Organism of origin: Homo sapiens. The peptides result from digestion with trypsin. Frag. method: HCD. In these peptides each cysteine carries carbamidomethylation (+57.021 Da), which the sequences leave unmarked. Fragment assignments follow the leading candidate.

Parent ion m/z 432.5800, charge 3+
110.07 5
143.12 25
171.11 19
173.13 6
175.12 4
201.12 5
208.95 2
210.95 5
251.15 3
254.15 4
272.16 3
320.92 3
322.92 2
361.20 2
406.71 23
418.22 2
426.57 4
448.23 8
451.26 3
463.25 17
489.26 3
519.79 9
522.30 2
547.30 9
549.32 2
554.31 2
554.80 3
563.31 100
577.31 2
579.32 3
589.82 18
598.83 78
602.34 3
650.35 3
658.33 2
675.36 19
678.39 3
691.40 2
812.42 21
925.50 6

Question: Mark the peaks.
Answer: [(175.12, "y1 +R"), (361.20, "y2 +W"), (448.23, "y3 +S"), (547.30, "y4 +V"), (675.36, "y5 +Q"), (812.42, "y6 +H"), (406.71, "y6(2+)"), (925.50, "y7 +L"), (463.25, "y7(2+)"), (519.79, "y8(2+) +L"), (563.31, "y9(2+) +S"), (598.83, "y10(2+) +A"), (171.11, "b2 +VA"), (658.33, "y5-NH3"), (554.31, "y9-H2O(2+)"), (554.80, "y9-NH3(2+)"), (589.82, "y10-H2O(2+)"), (143.12, "a2"), (426.57, "parent-H2O(3+)"), (173.13, "int. SL-CO"), (201.12, "int. SL"), (251.15, "int. LH"), (254.15, "int. ASL-H2O"), (272.16, "int. ASL"), (451.26, "int. SLLH"), (110.07, "immonium H")]

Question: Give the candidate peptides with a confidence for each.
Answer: VASLLHQVSWR (99%)